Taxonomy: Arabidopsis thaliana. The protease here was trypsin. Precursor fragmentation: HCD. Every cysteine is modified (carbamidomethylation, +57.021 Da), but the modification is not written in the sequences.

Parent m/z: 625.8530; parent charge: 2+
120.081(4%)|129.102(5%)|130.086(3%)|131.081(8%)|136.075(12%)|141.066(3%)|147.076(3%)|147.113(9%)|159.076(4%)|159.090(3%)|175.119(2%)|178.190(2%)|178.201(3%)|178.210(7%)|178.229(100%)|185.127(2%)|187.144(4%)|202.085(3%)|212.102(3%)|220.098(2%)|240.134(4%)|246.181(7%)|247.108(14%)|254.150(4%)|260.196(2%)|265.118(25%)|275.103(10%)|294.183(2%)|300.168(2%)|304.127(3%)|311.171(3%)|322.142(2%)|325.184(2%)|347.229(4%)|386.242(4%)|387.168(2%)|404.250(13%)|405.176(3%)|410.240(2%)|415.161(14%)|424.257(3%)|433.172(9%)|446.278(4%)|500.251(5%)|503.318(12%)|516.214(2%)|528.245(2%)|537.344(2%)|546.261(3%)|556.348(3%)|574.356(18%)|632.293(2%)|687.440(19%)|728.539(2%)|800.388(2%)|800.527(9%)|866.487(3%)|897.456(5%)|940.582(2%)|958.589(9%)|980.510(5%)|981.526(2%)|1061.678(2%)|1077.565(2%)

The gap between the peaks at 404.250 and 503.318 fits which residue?
The gap is 99.068, which matches valine (V), residue mass 99.068.

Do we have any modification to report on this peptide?
Nope.

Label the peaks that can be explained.
147.11 → y1+ +K
246.18 → y2+ +V
347.23 → y3+ +T
404.25 → y4+ +G
503.32 → y5+ +V
574.36 → y6+ +A
687.44 → y7+ +L
800.53 → y8+ +L
958.59 → y10+ +GT
129.10 → y1-H2O+
130.09 → y1-NH3+
386.24 → y4-H2O+
556.35 → y6-H2O+
940.58 → y10-H2O+
275.10 → b2-H2O+
433.17 → b4-H2O+
546.26 → b5-H2O+
265.12 → a2+
322.14 → a3+
136.08 → immonium Y

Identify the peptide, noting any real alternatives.
EYGTLLAVGTVK
Assignment confidence: 0.99

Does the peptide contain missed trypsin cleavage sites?
No, none.

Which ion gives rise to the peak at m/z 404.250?
m/z 404.250 is due to y4+, that is, the last 4 residues (GTVK), charge 1+.

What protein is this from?
Spliceosome-associated protein 130 A (SAP130A, P0DKL4), residues 897 to 908; number of other genes with the same peptide: 2.

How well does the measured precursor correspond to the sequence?
Calculation gives m/z 625.8532, hence an error of -0.3 ppm.